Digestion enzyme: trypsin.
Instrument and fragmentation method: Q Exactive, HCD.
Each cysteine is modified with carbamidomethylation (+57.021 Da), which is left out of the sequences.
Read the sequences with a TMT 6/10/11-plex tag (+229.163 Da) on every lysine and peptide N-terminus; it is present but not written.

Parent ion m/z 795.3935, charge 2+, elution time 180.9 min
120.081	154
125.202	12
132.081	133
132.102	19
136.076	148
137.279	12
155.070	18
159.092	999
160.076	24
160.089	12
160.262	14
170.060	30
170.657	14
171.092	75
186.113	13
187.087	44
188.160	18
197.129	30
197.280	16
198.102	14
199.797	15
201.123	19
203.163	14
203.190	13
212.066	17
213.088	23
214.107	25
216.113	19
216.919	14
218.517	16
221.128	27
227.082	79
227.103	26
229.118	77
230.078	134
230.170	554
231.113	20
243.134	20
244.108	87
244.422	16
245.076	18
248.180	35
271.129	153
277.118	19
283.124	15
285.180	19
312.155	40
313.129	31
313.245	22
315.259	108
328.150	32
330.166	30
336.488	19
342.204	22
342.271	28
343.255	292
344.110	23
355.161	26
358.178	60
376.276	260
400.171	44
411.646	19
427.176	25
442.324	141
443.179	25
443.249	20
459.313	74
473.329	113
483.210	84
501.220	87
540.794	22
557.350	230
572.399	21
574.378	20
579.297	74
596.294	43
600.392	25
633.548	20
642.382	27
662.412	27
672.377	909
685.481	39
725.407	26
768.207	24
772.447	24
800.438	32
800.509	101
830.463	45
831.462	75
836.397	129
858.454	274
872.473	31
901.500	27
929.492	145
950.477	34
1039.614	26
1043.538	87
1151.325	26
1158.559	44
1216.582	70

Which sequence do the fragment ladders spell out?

At charge 2+, a precursor m/z of 795.3935 gives a neutral mass of 1588.772 Da.

In the b series, reading runs from the N-terminus and begins at a proton (1.007):
b1 343.255: +342.248 = L/I with the terminal +229.16
b2 442.324: +99.069 = V
b3 557.350: +115.026 = D
b4 672.377: +115.027 = D
b5 858.454: +186.077 = W
b6 929.492: +71.038 = A
b7 1043.538: +114.046 = N
b8 1158.559: +115.021 = D
Delta (MH+ - H2O - last b): 413.21 = a gap (residues unknown)

So far the sequence reads LVDDWAND<413.21>, with masses in place of the unread parts. Each L may be isoleucine.

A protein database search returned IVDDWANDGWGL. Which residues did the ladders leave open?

413.21 Da is GWGL, whose residues add up to 413.206.
Total: 1588.772 Da calculated, 1588.772 Da from the precursor.

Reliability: firm, 99%
Fragment matches: 132.102 is y1, 343.255 is b1, 442.324 is b2, 557.350 is b3, 672.377 is b4, 858.454 is b5, 929.492 is b6, 1043.538 is b7, 1158.559 is b8, 315.259 is a1, 830.463 is a5, 901.500 is a6, 216.113 is int(GW-CO), 230.078 is int(ND), 244.108 is int(GW), 159.092 is immonium W, 230.170 is whole tag